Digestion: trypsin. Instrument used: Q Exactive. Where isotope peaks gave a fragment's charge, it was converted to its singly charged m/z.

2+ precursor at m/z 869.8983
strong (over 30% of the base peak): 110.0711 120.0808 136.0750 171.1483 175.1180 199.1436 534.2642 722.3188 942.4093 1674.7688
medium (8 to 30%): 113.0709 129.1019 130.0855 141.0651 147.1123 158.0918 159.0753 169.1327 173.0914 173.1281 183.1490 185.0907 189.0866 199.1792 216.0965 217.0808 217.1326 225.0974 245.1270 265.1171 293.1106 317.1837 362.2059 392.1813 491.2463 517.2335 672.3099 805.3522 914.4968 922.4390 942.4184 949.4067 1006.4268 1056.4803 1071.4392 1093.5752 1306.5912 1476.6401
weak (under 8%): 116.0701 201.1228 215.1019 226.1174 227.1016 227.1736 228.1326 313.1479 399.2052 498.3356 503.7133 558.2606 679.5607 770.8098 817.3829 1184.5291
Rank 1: VVYELEHM(ox)GMPFDR [high, 98%]
Molecular formula: C77H115N19O23S2
Mass error: -2.0 ppm
Intensity explained: 53%
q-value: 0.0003
Order not shown by the fragments: L5-E6, H7-M8, G9-M10, P11-D13
Labelled peaks:
110.07  imm H
120.08  imm F
136.08  imm Y
158.09  y(1)-17
171.15  a(2)
175.12  y(1)
199.14  b(2)
217.13  internal-PF-28
245.13  internal-PF
265.12  internal-YE-28
293.11  internal-YE
362.21  b(3)
392.18  internal-VYE
491.25  b(4)
503.71  y(8)^2+
517.23  y(4)-17
534.26  y(4)
722.32  y(6)
942.42  y(8)-64
1006.43  y(8)
1056.48  b(9)-18